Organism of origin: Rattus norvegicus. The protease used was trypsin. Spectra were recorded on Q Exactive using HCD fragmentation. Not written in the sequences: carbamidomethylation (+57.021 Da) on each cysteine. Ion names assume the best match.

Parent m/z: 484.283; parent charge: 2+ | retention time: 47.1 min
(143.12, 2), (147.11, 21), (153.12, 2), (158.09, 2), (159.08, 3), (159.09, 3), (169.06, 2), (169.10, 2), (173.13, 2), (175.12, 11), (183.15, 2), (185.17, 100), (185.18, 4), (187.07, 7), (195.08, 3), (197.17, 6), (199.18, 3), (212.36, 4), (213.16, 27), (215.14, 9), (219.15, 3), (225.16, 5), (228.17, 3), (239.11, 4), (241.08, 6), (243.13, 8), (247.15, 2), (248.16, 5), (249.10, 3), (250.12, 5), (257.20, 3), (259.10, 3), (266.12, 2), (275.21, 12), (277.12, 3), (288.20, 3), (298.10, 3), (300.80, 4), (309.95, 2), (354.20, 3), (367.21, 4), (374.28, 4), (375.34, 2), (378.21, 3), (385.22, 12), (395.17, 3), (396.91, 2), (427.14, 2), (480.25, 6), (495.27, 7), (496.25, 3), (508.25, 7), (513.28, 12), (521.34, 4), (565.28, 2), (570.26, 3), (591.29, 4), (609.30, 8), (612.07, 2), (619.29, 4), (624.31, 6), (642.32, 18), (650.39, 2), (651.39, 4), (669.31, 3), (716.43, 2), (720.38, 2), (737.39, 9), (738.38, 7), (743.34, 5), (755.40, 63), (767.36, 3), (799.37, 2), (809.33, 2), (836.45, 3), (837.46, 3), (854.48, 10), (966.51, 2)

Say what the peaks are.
[(147.11, "y1+"), (185.17, "a2+"), (213.16, "b2+"), (215.14, "internal LE-CO"), (239.11, "internal HT"), (243.13, "internal LE"), (248.16, "y2+"), (266.12, "internal QH"), (367.21, "y3-H2O+"), (378.21, "y6++"), (385.22, "y3+"), (395.17, "internal EQH"), (495.27, "y4-H2O+"), (496.25, "y4-NH3+"), (508.25, "internal LEQH"), (513.28, "y4+"), (624.31, "y5-H2O+"), (642.32, "y5+"), (737.39, "y6-H2O+"), (738.38, "y6-NH3+"), (755.40, "y6+"), (854.48, "y7+")]

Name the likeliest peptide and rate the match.
LVLEQHTK, 99%